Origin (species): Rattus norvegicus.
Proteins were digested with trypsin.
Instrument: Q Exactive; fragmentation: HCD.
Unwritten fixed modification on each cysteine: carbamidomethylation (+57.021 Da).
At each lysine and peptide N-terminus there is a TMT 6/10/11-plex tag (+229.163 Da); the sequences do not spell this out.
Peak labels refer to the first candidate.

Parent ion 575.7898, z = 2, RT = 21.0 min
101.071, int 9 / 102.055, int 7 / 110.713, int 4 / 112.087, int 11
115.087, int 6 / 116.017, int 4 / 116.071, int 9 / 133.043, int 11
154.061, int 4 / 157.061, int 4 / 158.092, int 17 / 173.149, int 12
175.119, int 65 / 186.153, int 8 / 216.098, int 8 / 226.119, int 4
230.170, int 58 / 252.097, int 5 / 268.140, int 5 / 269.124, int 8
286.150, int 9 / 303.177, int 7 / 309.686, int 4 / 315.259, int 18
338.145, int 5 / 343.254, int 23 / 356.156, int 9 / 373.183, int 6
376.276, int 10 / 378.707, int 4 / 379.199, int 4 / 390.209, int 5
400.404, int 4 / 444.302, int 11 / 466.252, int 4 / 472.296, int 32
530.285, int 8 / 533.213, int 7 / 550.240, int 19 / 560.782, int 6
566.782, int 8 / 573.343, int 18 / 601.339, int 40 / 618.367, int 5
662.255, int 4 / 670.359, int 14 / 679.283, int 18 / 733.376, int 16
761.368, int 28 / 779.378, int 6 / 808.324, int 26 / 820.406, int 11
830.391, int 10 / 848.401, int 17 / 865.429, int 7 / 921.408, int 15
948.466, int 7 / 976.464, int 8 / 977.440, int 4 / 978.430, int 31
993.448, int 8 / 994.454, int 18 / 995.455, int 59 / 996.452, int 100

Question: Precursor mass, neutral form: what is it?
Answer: Mass (neutral) 1149.565 Da, computed as (m/z − 1.00728) × 2.

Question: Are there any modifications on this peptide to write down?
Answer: No, none.

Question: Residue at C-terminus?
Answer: R, arginine.

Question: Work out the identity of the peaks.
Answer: y1 +R 175.119 | y2 +Q 303.177 | y3 +S 390.209 | y4 +C 550.240 | y5 +E 679.283 | y6 +E 808.324 | b1 +L 343.254 | b2 +E 472.296 | b3 +E 601.339 | b4 +C 761.368 | b5 +S 848.401 | b6 +Q 976.464 | y1-NH3 158.092 | y2-NH3 286.150 | y3-NH3 373.183 | y4-NH3 533.213 | y5-NH3 662.255 | b5-H2O 830.391 | a1 315.259 | a2 444.302 | a3 573.343 | a4 733.376 | a5 820.406 | a6 948.466 | parent-H2O^2 566.782 | internal-SQ 216.098 | immonium Q 101.071 | immonium E 102.055 | immonium R-NH3 112.087 | immonium C(cam) 133.043 | whole tag 230.170

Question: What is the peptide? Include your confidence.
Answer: LEECSQR (0.99)

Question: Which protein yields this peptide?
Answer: Proto-oncogene vav (Vav1, P54100), residues 308 to 314.

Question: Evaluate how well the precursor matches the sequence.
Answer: The calculated m/z is 575.7898, so the error is -0.1 ppm.

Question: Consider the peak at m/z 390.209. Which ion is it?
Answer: You are looking at y3 at m/z 390.209, which corresponds to the last 3 residues (SQR), charge 1+.

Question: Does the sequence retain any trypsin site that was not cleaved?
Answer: None present.